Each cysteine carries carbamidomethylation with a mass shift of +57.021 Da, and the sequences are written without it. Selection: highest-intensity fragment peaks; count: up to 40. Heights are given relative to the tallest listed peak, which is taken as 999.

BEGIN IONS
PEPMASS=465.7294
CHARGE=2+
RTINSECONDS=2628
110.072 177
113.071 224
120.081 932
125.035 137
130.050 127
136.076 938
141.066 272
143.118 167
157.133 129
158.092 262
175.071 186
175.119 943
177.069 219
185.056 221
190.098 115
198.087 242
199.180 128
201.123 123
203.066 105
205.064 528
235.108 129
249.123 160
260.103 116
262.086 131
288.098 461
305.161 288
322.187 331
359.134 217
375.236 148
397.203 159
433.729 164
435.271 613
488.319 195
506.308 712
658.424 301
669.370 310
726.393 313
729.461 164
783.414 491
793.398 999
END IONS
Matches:
1. M[Oxidation]GGYALFR, probability 99%
Modifications: oxidation on M1 | Calculated monoisotopic mass: 929.4429 Da | Precursor error: +1.4 ppm | Explained intensity: 62% | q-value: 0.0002 | Species: Synechococcus elongatus | Precursor neutral mass: 929.444 Da | Order taken from the database: none
Peaks accounted for: y1+ = 175.119, immonium Y = 136.076, immonium F = 120.081, y4+ = 506.308, y3+ = 435.271, b2+ = 205.064, y7+ = 783.414, y2+ = 322.187, y6+ = 726.393, y5+ = 669.370, y2-NH3+ = 305.161, b2-CH4SO+ = 141.066, y1-NH3+ = 158.092, b3-CH4SO+ = 198.087, a2+ = 177.069, prec-CH4SO++ = 433.729, b3+ = 262.086, int. YA = 235.108

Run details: organism=Synechococcus elongatus PCC 7942 = FACHB-805. The study examines how thylakoid membranes and photosynthetic complexes are formed in the cyanobacterium Synechococcus elongatus PCC 7942. Thylakoid biogenesis was modulated by light: cultures were grown 14 days under growth light or high light, then the high-light culture was moved to low light for 5 days. Thylakoid membrane proteomes were compared across these stages by label-free quantification. Recorded for this sample: strain: PCC 7942; material: isolated thylakoid membranes; genotype: wild type; medium: BG11; treatment: growth light (40 µmol photons m-2 s-1); time: 14 days. The digesting enzyme was trypsin. MS/MS acquired on Q Exactive.